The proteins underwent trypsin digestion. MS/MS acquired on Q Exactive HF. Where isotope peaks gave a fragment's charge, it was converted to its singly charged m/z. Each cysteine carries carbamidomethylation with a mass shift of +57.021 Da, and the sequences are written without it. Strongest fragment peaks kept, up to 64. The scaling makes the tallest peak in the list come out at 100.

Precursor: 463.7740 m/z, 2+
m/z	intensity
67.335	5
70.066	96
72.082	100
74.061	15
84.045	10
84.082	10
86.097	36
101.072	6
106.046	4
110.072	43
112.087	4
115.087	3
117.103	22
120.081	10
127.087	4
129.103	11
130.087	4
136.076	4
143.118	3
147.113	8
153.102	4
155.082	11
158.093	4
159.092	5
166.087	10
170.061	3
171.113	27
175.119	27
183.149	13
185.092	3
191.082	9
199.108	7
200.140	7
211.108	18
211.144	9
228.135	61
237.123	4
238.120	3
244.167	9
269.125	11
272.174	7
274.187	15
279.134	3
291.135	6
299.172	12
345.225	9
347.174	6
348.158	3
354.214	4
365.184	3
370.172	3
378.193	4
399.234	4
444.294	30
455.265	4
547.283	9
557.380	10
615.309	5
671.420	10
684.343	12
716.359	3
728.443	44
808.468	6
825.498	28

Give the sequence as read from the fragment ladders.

Since the precursor at m/z 463.7740 has charge 2+, its neutral mass is 925.533 Da.

y ladder from the C-terminus, baseline water + proton = 19.018:
y1 175.119: +156.101 = R
y2 274.187: +99.068 = V
y3 345.225: +71.038 = A
y4 444.294: +99.069 = V
y5 557.380: +113.086 = L/I
y6 671.420: +114.040 = N
y7 728.443: +57.023 = G
y8 825.498: +97.055 = P
Taking the last y ion from MH+ leaves 101.04 = T

b ladder, starting at 1.007 for a proton, read from the N-terminus:
b2 199.108: +198.101 = possibly P + T (order not shown)
b4 370.172: +171.064 = possibly G + N (order not shown)

TPGNIVAVR matches; calculated mass 925.535 Da. The steps do not tell L from I, so the letters chosen there are not shown by the ladders.

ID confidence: very high
Fragment matches:
175.119: y1
274.187: y2
345.225: y3
444.294: y4
557.380: y5
671.420: y6
728.443: y7
825.498: y8
199.108: b2
370.172: b4
158.093: y1-17
808.468: y8-17
238.120: b3-18
74.061: a1
171.113: a2
228.135: a3
455.265: parent-17^2
127.087: int. PG-28
155.082: int. PG
269.125: int. PGN
70.066: imm. P
72.082: imm. V
86.097: imm. L/I
112.087: imm. R-17